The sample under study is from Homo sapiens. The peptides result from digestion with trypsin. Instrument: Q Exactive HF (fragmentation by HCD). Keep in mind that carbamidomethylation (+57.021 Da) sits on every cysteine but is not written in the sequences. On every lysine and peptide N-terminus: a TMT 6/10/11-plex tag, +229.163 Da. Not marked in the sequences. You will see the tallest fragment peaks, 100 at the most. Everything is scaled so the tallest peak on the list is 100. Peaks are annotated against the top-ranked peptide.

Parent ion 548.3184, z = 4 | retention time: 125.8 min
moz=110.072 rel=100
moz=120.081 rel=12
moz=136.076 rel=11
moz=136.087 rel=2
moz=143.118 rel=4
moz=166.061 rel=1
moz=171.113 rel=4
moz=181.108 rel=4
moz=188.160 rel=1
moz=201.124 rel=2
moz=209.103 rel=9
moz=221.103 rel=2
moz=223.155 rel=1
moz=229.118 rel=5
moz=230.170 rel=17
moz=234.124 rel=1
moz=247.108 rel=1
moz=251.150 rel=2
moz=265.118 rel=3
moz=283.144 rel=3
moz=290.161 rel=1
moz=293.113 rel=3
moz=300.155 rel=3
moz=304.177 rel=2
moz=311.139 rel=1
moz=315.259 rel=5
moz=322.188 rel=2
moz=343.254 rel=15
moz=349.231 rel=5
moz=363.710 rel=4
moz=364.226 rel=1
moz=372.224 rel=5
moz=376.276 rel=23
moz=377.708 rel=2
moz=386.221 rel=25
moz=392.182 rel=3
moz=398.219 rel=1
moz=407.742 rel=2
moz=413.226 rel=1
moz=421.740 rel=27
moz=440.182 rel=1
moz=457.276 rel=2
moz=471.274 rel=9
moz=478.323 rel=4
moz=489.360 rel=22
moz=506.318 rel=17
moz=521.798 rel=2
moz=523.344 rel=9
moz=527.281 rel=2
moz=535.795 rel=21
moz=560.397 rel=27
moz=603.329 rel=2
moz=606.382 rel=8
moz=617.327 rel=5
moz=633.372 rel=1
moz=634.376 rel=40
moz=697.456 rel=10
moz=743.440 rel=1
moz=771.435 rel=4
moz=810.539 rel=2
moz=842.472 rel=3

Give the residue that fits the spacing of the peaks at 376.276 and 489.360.
The interval measures 113.084 and matches leucine or isoleucine (L/I), residue mass 113.084.

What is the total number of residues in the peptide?
14 residues in total.

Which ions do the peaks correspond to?
* 376.276 = y1+
* 489.360 = y2+
* 560.397 = y3+
* 697.456 = y4+
* 349.231 = y4++
* 810.539 = y5+
* 343.254 = b1+
* 506.318 = b2+
* 634.376 = b3+
* 771.435 = b4+
* 386.221 = b4++
* 842.472 = b5+
* 421.740 = b5++
* 471.274 = b6++
* 535.795 = b7++
* 617.327 = b8++
* 377.708 = b4-NH3++
* 413.226 = b5-NH3++
* 527.281 = b7-NH3++
* 315.259 = a1+
* 478.323 = a2+
* 606.382 = a3+
* 743.440 = a4+
* 143.118 = int AV-CO
* 171.113 = int AV
* 181.108 = int HA-CO
* 201.124 = int VE-CO
* 209.103 = int HA
* 223.155 = int LH-CO
* 229.118 = int VE
* 251.150 = int LH
* 265.118 = int EY-CO
* 283.144 = int YF-CO
* 293.113 = int EY
* 300.155 = int AVE
* 311.139 = int YF
* 322.188 = int LHA
* 392.182 = int VEY
* 398.219 = int FLH
* 440.182 = int EYF
* 110.072 = imm. H
* 120.081 = imm. F
* 136.076 = imm. Y
* 230.170 = cleaved tag

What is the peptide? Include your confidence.
LYQHAVEYFLHAIK (0.99)

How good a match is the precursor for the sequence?
Error +1.9 ppm vs. calculated m/z 548.3173.

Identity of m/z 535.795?
m/z 535.795 is identified as b7++, representing the first 7 residues (LYQHAVE), charge 2+.

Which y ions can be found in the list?
y1, y2, y3, y4 and y5.